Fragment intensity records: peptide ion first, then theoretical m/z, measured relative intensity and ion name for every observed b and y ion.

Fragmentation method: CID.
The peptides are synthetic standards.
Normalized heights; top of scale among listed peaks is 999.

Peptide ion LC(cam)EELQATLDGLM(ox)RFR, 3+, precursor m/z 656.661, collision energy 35
239.648 1 y3^2
274.122 56 b2
313.166 2 y4^2
322.187 1 y2
398.218 37 y6^2
403.165 16 b3
455.732 4 y7^2
478.288 1 y3
512.274 8 y8^2
532.207 17 b4
562.798 17 y9^2
598.316 32 y10^2
625.324 5 y4
645.291 18 b5
662.346 7 y11^2
718.888 102 y12^2
738.408 1 y5
773.350 6 b6
783.409 179 y13^2
795.429 19 y6
844.387 3 b7
847.930 999 y14^2
910.456 4 y7
927.945 183 y15^2
945.435 1 b8
1023.540 1 y8
1058.519 1 b9
1124.588 1 y9
1173.546 3 b10
1195.625 1 y10

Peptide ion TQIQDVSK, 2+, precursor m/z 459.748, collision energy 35
147.113 8 y1
230.114 376 b2
234.145 37 y2
288.653 1 y5^2
333.213 47 y3
343.198 80 b3
345.195 5 y6^2
409.224 36 y7^2
448.240 59 y4
471.256 10 b4
576.299 238 y5
586.283 35 b5
685.352 23 b6
689.383 999 y6
772.384 12 b7
817.441 7 y7

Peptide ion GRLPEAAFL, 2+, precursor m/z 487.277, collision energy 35
214.130 5 b2
277.158 1 b5^2
279.170 192 y2
312.677 1 b6^2
327.214 11 b3
348.195 30 b7^2
350.207 23 y3
421.245 24 y4
421.730 999 b8^2
424.267 3 b4
550.287 1 y5
553.309 21 b5
624.346 42 b6
647.340 10 y6
695.383 285 b7
760.424 7 y7
842.452 155 b8
916.525 1 y8

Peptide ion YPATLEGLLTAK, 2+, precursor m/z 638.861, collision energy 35
218.150 28 y2
261.123 142 b2
319.198 94 y3
332.160 111 b3
366.219 6 y7^2
422.761 12 y8^2
432.282 87 y4
433.208 90 b4
473.284 21 y9^2
508.803 40 y10^2
545.366 34 y5
546.292 97 b5
557.329 999 y11^2
602.387 341 y6
675.335 83 b6
731.430 399 y7
732.356 135 b7
844.514 381 y8
845.440 165 b8
945.562 415 y9
958.524 46 b9
1016.599 520 y10
1059.572 16 b10
1113.651 73 y11
1130.609 31 b11